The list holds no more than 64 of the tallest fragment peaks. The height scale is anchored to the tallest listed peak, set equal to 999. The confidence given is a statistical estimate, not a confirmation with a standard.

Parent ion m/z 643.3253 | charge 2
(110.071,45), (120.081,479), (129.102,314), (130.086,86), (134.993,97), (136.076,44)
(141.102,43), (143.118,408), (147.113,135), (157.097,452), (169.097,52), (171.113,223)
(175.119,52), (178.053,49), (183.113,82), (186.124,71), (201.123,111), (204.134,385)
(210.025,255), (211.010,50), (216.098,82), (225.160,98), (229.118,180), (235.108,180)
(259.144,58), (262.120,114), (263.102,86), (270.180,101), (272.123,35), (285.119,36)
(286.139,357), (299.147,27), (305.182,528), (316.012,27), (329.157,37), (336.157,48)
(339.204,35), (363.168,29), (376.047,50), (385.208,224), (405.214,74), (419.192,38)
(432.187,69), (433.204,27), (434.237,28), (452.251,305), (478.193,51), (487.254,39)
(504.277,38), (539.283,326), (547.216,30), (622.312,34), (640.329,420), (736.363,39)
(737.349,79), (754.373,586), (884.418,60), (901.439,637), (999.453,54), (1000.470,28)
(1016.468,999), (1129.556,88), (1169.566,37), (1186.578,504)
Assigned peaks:
- y1 +K, 147.11
- y2 +G, 204.13
- y3 +T, 305.18
- y4 +F, 452.25
- y5 +S, 539.28
- y6 +T, 640.33
- y7 +N, 754.37
- y8 +F, 901.44
- y9 +D, 1016.47
- y10 +L, 1129.56
- y11 +G, 1186.58
- b2 +VG, 157.10
- b3 +L, 270.18
- b4 +D, 385.21
- y1-NH3, 130.09
- y2-H2O, 186.12
- y4-H2O, 434.24
- y7-H2O, 736.36
- y7-NH3, 737.35
- y8-NH3, 884.42
- a2, 129.10
- internal-GL-CO, 143.12
- internal-GL, 171.11
- internal-LD-CO, 201.12
- internal-NT, 216.10
- internal-LD, 229.12
- internal-SF, 235.11
- internal-FN, 262.12
- internal-DF, 263.10
- internal-GLD, 286.14
- internal-TSF, 336.16
- internal-FNT, 363.17
- internal-DFNT, 478.19
- imm. F, 120.08
Rank 1: VGLDFNTSFTGK
Confidence: firm, 99%
Mods: none | Precursor error: +0.8 ppm | Intensity explained: 84% | Backbone bonds with an ion: 11 of 11 | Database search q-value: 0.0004

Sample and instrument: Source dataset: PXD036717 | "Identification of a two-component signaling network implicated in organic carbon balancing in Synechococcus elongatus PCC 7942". The sample material stems from Synechococcus elongatus PCC 7942 = FACHB-805. Sample details: strain: PCC 7942; material: cells; genotype: sucrose export strain (CscB-SPS); extract: streptavidin-enriched biotinylated proteins; comparison: CikB-APEX2 bait versus parent strain without fusion. Digestion enzyme: trypsin. These spectra were measured on Q Exactive. Multiply charged fragments may be listed at their singly charged m/z, since the data were charge-deconvoluted.